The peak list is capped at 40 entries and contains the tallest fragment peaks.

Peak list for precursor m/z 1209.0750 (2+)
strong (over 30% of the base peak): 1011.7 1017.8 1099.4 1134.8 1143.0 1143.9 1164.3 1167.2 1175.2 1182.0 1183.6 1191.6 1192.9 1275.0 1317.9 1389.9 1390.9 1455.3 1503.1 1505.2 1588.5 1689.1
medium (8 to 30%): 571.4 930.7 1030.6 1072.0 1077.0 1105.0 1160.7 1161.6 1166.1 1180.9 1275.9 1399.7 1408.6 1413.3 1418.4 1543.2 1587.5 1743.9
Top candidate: LADAMVQWIDAWSDINSPEGAK
How sure: fairly high, 90%
Not ruled out: none found
Molecular formula: C107H161N27O35S | Theoretical neutral mass: 2416.1369 Da | Share of listed intensity explained: 29% | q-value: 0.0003 | Protein: UDP-arabinopyranose mutase (RGP2-1, D8QNK1) | Residues: 322-343 | Organism: Selaginella moellendorffii | Measured neutral mass: 2416.135 Da
What each peak is: b10 (1143.9); y10 (1017.8); y13 (1389.9); y13 isotope (1390.9); y14 (1503.1); y15 (1689.1); y12 (1275.0); y9 (930.7); y12 isotope (1275.9)

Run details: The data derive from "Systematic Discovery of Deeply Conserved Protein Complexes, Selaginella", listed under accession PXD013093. Sample species: Selaginella moellendorffii. Co-fractionation mass spectrometry of a native protein extract from the spike moss Selaginella moellendorffii to discover conserved protein complexes. One extract from green tissue was separated by size exclusion chromatography and by a triple-column ion exchange series, and each fraction was analysed by LC-MS/MS. The proteins were cleaved with trypsin. Instrument for these spectra: Orbitrap Fusion Lumos. Low-resolution MS/MS; allow 0.5 m/z on fragment masses.